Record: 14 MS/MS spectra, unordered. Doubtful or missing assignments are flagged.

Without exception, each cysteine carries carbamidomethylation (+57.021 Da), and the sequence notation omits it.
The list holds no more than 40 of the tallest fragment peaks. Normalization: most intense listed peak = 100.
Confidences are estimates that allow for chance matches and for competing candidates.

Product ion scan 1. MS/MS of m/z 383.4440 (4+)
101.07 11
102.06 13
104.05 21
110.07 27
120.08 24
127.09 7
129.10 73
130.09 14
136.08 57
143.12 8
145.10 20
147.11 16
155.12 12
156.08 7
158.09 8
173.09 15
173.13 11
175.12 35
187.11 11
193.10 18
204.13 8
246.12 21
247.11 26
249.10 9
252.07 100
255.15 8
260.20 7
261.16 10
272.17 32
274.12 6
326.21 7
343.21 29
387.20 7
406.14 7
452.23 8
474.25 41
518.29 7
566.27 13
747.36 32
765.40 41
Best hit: TAEHFQEAVKENK, probability 0.90
Fragment matches: 147.11 [y1] | 261.16 [y2] | 518.29 [y4] | 173.09 [b2] | 129.10 [y1-H2O] | 130.09 [y1-NH3] | 145.10 [a2] | 101.07 [imm. Q] | 102.06 [imm. E] | 110.07 [imm. H] | 120.08 [imm. F]

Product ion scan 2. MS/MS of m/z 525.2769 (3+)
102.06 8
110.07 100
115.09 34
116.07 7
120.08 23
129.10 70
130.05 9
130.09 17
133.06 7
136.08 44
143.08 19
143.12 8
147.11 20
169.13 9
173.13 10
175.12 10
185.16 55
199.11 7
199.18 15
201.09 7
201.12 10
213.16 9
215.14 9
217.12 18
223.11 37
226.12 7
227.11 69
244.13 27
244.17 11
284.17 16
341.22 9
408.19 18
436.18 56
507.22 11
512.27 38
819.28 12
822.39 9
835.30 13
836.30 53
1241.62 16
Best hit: AASLKSNYNLPMHK, probability 0.90
Fragment matches: 147.11 [y1] | 284.17 [y2] | 512.27 [y4] | 143.08 [b2] | 129.10 [y1-H2O] | 130.09 [y1-NH3] | 115.09 [a2] | 110.07 [imm. H] | 136.08 [imm. Y]

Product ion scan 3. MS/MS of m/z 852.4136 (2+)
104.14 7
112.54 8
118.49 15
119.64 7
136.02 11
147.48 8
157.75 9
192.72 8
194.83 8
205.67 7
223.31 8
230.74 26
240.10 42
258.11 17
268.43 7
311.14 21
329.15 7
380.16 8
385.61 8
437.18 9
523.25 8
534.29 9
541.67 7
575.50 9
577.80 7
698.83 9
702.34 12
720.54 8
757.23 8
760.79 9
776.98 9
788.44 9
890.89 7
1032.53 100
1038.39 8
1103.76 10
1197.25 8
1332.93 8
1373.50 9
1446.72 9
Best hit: EQASGAQPTAASAAASSAK, probability 0.60; or none of these, probability 0.40
Fragment matches: 534.29 [y6] | 1032.53 [y12] | 1446.72 [y17] | 258.11 [b2] | 329.15 [b3] | 240.10 [b2-H2O] | 311.14 [b3-H2O]

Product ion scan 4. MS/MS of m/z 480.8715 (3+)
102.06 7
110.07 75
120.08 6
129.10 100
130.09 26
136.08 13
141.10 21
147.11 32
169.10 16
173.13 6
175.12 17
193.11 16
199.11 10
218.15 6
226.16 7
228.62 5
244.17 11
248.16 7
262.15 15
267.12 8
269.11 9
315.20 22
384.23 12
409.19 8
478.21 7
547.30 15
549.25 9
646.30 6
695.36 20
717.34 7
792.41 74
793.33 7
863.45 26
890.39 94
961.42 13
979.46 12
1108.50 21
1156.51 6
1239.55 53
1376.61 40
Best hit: HMEM(+15.99)YADRESR, probability 0.85; or HM(+15.99)EMYADRESR, probability 0.05
The peaks do not settle the modification site.
Fragment matches under the best match: 175.12 [y1] | 262.15 [y2] | 547.30 [y4] | 269.11 [b2] | 979.46 [y8-CH4SO] | 1108.50 [y9-CH4SO] | 1239.55 [y10-CH4SO] | 102.06 [imm. E] | 110.07 [imm. H] | 136.08 [imm. Y]

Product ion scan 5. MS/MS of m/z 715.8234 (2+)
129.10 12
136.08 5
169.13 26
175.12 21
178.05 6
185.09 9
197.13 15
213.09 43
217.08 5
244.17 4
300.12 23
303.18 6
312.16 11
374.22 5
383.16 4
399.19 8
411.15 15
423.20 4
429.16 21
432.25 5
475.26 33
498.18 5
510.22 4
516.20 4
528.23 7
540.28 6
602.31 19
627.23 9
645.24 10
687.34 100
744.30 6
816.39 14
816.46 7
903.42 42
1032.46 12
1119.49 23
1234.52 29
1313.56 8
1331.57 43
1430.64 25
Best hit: VPDSESEPDTAQR, probability 0.99
Fragment matches: 175.12 [y1] | 303.18 [y2] | 374.22 [y3] | 475.26 [y4] | 687.34 [y6] | 816.39 [y7] | 903.42 [y8] | 1032.46 [y9] | 1119.49 [y10] | 1234.52 [y11] | 1331.57 [y12] | 197.13 [b2] | 312.16 [b3] | 399.19 [b4] | 528.23 [b5] | 744.30 [b7] | 1313.56 [y12-H2O] | 510.22 [b5-H2O] | 169.13 [a2] | 1430.64 [parent] | 185.09 [internal PD-CO] | 213.09 [internal PD] | 217.08 [internal SE] | 300.12 [internal PDS] | 429.16 [internal PDSE] | 516.20 [internal PDSES] | 645.24 [internal PDSESE]

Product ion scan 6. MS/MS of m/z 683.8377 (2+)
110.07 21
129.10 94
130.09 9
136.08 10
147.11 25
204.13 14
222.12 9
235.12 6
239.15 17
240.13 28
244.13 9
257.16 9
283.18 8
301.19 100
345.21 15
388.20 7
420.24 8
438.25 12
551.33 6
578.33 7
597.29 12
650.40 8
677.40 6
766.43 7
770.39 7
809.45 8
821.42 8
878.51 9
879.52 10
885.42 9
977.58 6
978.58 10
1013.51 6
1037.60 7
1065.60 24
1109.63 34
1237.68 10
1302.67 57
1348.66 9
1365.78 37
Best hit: (-17.03)-QLEKDFNSM(+15.99)KK, probability 0.90
Fragment matches: 147.11 [y1] | 770.39 [y6] | 885.42 [y7] | 1013.51 [y8] | 597.29 [b5] | 129.10 [y1-H2O] | 130.09 [y1-NH3] | 821.42 [y7-CH4SO]

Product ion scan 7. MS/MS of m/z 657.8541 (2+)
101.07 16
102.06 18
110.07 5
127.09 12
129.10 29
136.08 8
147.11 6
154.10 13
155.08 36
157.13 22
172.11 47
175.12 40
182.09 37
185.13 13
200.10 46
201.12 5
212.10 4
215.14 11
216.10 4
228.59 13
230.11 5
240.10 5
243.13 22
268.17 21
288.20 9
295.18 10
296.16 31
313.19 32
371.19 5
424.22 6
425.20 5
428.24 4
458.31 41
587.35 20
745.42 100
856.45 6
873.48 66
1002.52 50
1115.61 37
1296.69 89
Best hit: QALEQSAEGLIR, probability 0.99
Fragment matches: 175.12 [y1] | 288.20 [y2] | 458.31 [y4] | 587.35 [y5] | 745.42 [y7] | 873.48 [y8] | 1002.52 [y9] | 1115.61 [y10] | 200.10 [b2] | 313.19 [b3] | 856.45 [y8-NH3] | 428.24 [y8-H2O 2+] | 182.09 [b2-H2O] | 295.18 [b3-H2O] | 296.16 [b3-NH3] | 424.22 [b4-H2O] | 425.20 [b4-NH3] | 101.07 [a1] | 172.11 [a2] | 157.13 [internal AL-CO] | 185.13 [internal AL] | 215.14 [internal LE-CO] | 216.10 [internal QS] | 243.13 [internal LE] | 371.19 [internal LEQ] | 102.06 [imm. E]

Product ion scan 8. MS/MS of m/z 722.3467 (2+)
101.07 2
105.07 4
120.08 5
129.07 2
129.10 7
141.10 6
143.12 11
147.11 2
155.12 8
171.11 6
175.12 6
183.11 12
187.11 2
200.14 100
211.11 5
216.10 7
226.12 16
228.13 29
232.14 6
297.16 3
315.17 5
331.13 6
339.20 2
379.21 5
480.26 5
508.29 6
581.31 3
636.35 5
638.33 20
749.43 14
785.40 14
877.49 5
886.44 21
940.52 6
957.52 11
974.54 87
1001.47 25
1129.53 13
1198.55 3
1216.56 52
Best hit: NISQDTFGTTFGR, probability 0.99
Fragment matches: 175.12 [y1] | 232.14 [y2] | 379.21 [y3] | 480.26 [y4] | 581.31 [y5] | 638.33 [y6] | 785.40 [y7] | 886.44 [y8] | 1001.47 [y9] | 1129.53 [y10] | 1216.56 [y11] | 228.13 [b2] | 315.17 [b3] | 1198.55 [y11-H2O] | 211.11 [b2-NH3] | 297.16 [b3-H2O] | 200.14 [a2] | 216.10 [internal SQ] | 331.13 [internal SQD] | 101.07 [imm. Q] | 120.08 [imm. F]

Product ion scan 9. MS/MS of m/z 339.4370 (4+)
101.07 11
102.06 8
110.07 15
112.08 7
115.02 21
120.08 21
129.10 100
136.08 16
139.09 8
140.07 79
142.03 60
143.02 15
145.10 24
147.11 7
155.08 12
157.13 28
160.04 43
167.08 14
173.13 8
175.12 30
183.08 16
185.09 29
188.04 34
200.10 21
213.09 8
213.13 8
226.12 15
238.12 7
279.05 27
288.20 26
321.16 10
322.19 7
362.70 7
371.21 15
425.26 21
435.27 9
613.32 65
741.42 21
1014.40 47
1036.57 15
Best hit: ETAQAIKGMHIR, probability 0.90
Fragment matches: 175.12 [y1] | 288.20 [y2] | 425.26 [y3] | 213.13 [y3 2+] | 613.32 [y5] | 741.42 [y6] | 371.21 [y6 2+] | 1036.57 [y9-NH3] | 213.09 [b2-H2O] | 362.70 [b7-H2O 2+] | 102.06 [a1] | 101.07 [imm. Q] | 110.07 [imm. H]

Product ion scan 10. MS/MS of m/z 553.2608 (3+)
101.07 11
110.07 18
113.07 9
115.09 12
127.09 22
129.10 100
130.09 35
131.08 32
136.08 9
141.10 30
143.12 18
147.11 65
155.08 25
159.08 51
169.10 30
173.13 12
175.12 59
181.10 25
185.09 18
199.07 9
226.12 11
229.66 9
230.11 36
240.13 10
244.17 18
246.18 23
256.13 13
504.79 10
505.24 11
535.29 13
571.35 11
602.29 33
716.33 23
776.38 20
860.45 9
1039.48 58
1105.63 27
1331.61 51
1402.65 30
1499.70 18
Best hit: TGPAGSEYRHPGASDR, probability 0.90
Fragment matches: 175.12 [y1] | 505.24 [y5] | 602.29 [y6] | 1331.61 [y12] | 1402.65 [y13] | 1499.70 [y14] | 159.08 [b2] | 256.13 [b3] | 131.08 [a2] | 226.12 [internal GPA] | 110.07 [imm. H] | 136.08 [imm. Y]

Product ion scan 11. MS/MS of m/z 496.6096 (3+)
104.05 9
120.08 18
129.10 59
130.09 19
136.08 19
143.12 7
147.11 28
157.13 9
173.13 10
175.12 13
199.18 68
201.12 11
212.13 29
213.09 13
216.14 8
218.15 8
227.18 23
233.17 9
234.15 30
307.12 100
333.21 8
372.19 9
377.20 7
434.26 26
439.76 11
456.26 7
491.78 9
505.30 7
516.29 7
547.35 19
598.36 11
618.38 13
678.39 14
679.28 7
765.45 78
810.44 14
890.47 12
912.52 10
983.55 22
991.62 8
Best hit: LLKGGEPDMLTVSK, probability 0.99
Fragment matches: 147.11 [y1] | 234.15 [y2] | 333.21 [y3] | 434.26 [y4] | 547.35 [y5] | 678.39 [y6] | 890.47 [y8] | 227.18 [b2] | 598.36 [b6] | 810.44 [b8] | 129.10 [y1-H2O] | 130.09 [y1-NH3] | 216.14 [y2-H2O] | 199.18 [a2] | 372.19 [internal KGGE] | 104.05 [imm. M]

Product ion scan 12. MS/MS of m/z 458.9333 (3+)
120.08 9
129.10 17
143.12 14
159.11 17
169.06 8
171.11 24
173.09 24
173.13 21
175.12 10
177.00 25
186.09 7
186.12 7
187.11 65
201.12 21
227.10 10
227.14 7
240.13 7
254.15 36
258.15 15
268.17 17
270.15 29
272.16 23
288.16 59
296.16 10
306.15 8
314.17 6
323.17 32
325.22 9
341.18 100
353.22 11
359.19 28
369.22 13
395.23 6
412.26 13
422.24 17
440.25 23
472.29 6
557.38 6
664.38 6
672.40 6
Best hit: GQQIGKVVQVYR, probability 0.90
Fragment matches: 175.12 [y1] | 664.38 [y5] | 186.09 [b2] | 169.06 [b2-NH3]

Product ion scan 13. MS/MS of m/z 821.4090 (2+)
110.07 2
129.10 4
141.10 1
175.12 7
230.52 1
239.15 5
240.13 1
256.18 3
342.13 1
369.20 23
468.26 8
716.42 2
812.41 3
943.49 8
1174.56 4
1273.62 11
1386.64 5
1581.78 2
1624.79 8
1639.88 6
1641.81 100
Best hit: VRPDYTAQNLDHGR, probability 0.90
Fragment matches: 175.12 [y1] | 369.20 [y3] | 1174.56 [y10] | 1386.64 [y12] | 256.18 [b2] | 468.26 [b4] | 1273.62 [b11] | 239.15 [b2-NH3] | 812.41 [parent-H2O 2+] | 1641.81 [parent] | 110.07 [imm. H]

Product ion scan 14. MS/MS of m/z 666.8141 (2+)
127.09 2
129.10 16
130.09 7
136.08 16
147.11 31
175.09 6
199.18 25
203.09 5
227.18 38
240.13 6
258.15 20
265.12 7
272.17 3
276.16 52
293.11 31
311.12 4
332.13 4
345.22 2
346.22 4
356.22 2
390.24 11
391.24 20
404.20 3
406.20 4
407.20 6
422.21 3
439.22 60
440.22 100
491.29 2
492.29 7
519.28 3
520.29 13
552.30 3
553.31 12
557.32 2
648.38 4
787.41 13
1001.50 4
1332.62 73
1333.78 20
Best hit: AMEVDTEERPR, probability 0.90
Fragment matches: 272.17 [y2] | 557.32 [y4] | 787.41 [y6] | 1001.50 [y8] | 203.09 [b2] | 332.13 [b3] | 175.09 [a2] | 1332.62 [parent]

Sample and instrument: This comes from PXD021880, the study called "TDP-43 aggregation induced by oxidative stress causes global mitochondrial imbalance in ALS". The sample was prepared from Mus musculus. The protease used was trypsin. The data come from Q Exactive HF. The peak lists were processed by MaxQuant, which moves fragments of known charge to their 1+ m/z.